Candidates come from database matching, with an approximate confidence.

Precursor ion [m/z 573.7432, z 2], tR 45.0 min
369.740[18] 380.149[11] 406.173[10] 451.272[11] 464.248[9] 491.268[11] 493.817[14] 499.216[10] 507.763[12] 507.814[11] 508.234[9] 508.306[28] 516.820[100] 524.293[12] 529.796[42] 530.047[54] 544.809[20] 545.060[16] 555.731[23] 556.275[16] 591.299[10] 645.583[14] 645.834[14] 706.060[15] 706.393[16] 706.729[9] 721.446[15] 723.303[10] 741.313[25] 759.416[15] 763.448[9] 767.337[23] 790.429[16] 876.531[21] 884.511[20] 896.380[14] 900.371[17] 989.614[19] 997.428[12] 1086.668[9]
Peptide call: QYNPTYETM
Conf.: probable, 90%
Not ruled out: none
Modifications: none
Elemental formula: C50H71N11O18S
Calculated mass: 1145.4699 Da
Matched intensity: 14%
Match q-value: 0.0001
Neutral mass: 1145.472 Da
Order taken from the database: Q1-N3, P4-Y6
Assigned peaks: 380.149 is y3; 406.173 is b3; 723.303 is y6-H2O; 741.313 is y6; 767.337 is b6; 896.380 is b7; 997.428 is b8

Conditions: Sample organism: Homo sapiens. Immunopeptidome study searching for HLA class I ligands derived from upstream open reading frames (uORFs) in malignant and benign tissues to find tumor-associated antigens. This deposit holds only benign CD34-enriched hematopoietic progenitor cells from five donors, each measured in 3 to 5 technical replicate injections. Proteolytic digestion was not part of the sample preparation. The data were collected using CID fragmentation.